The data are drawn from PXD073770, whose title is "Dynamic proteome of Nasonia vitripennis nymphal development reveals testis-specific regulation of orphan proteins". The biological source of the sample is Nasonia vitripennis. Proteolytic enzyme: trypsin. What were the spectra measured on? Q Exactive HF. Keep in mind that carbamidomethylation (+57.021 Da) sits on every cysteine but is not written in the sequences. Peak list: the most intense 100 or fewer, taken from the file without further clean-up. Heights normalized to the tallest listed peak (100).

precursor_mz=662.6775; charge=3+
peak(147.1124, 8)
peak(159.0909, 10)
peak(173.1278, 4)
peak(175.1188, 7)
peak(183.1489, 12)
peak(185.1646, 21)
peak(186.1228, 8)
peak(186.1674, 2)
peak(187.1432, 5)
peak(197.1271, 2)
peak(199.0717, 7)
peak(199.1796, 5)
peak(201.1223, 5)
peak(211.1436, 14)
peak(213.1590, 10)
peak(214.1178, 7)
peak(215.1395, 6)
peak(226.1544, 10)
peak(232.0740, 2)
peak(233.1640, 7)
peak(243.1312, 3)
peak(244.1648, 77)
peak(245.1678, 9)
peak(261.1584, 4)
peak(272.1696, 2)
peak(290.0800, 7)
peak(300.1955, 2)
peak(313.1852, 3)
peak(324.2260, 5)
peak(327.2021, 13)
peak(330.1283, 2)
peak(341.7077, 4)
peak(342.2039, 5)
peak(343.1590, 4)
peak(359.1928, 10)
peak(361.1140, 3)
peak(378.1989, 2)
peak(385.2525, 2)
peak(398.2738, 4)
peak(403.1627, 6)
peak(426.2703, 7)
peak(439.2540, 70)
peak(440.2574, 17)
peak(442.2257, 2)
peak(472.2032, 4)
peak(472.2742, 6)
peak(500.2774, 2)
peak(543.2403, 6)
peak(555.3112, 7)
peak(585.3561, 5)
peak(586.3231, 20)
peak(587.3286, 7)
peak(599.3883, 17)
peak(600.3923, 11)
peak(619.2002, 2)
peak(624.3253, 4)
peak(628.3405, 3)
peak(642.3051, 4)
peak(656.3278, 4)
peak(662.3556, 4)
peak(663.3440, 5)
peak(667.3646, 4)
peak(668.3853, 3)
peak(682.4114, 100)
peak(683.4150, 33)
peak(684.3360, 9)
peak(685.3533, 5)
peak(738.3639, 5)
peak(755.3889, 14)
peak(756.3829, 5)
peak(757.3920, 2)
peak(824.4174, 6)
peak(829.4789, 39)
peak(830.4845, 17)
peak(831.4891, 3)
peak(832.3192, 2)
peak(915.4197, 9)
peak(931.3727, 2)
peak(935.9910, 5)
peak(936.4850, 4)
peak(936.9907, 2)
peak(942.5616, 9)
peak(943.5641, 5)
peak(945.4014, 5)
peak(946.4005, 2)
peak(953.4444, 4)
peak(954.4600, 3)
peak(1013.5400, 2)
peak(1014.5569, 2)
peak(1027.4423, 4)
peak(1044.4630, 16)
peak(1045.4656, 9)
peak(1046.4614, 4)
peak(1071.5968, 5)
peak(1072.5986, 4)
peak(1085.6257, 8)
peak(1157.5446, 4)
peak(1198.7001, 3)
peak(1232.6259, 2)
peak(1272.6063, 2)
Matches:
* IVNVEEACELFPLLDPK (99%)
PTMs: only the fixed ones
Elemental formula: C90H144N20O28S
Monoisotopic mass: 1985.0180 Da
Error: -3.7 ppm
Explained intensity: 75%
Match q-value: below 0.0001
Organism: Nasonia vitripennis
Precursor neutral mass: 1985.011 Da
Order taken from the database: I1-V2, E6-A7
Fragment assignments:
y(1) 147.1124
internal-PL-CO 183.1489
a(2) 185.1646
internal-VN-CO 186.1228
a(2) 13C 186.1674
internal-PL 211.1436
b(2) 213.1590
internal-VN 214.1178
internal-EL-CO 215.1395
y(2)-H2O 226.1544
internal-AC 232.0740
internal-LF-CO 233.1640
internal-EL 243.1312
y(2) 244.1648
y(2) 13C 245.1678
internal-LF 261.1584
internal-CE 290.0800
internal-VNV 313.1852
internal-PLL 324.2260
b(3) 327.2021
internal-EEA 330.1283
y(6)++ 341.7077
internal-LLD 342.2039
internal-NVE 343.1590
y(3) 359.1928
internal-EAC 361.1140
a(4) 398.2738
internal-CEL 403.1627
b(4) 426.2703
internal-PLLD 439.2540
internal-PLLD 13C 440.2574
internal-VNVE 442.2257
internal-NVEE 472.2032
y(4) 472.2742
b(5) 555.3112
y(5) 585.3561
y(6) 682.4114
y(6) 13C 683.4150
b(7)-NH3 738.3639
b(7) 755.3889
y(7) 829.4789
y(7) 13C 830.4845
y(7) 13C2 831.4891
b(8) 915.4197
y(8) 942.5616
y(8) 13C 943.5641
b(9)-NH3 1027.4423
b(9) 1044.4630
b(9) 13C 1045.4656
b(9) 13C2 1046.4614
y(9) 1071.5968
y(9) 13C 1072.5986
b(10) 1157.5446